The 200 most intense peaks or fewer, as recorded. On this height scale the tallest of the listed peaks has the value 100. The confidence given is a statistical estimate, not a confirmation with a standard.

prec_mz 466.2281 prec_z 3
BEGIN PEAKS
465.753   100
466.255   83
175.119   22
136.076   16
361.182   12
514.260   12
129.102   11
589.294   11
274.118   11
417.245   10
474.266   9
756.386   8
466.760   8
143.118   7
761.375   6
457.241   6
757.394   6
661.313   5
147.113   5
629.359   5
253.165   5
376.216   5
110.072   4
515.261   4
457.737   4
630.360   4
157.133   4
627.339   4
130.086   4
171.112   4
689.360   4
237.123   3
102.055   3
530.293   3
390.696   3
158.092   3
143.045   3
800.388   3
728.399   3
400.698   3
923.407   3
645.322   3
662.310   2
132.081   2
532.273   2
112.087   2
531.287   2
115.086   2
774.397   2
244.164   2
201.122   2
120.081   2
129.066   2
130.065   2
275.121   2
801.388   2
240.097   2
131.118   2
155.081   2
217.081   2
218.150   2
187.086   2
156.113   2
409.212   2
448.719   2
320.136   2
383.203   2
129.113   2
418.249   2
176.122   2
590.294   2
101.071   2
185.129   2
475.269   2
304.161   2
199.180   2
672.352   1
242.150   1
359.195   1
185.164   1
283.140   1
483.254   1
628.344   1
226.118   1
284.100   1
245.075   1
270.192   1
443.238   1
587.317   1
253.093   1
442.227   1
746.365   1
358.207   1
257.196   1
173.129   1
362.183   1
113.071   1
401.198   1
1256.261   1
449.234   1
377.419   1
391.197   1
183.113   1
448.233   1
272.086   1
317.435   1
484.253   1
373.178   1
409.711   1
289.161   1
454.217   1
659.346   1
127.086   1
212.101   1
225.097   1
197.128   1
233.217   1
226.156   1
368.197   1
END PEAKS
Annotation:
- y1 +R, 175.119
- y2 +E, 304.161
- y3 +G, 361.182
- y4 +L, 474.266
- y5 +D, 589.294
- b2 +KK, 257.196
- b2(2+), 129.102
- b6, 645.322
- b8 +YD, 923.407
- y1-NH3, 158.092
- y4-NH3, 457.241
- b4-H2O, 483.254
- imm E, 102.055
- imm R-NH3, 112.087
- imm R, 129.113
- imm Y, 136.076
- y1+i, 176.122
- y3+i, 362.183
- y4+i, 475.269
- y5+i, 590.294
Ranked matches:
1. KKDEGSYDLGER, confident
Chemical formula: C58H93N17O23
Calculated mass: 1395.6630 Da
Organism: Mus musculus
Neutral mass: 1395.662 Da
Residues the ladder does not order: D3-S6

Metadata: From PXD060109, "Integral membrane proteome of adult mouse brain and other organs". The sample material stems from Mus musculus. The sample: genotype: wild type; material: forebrain; extract: integral membrane fraction (carbonate-extracted); time: adult. Protease for the digest: trypsin.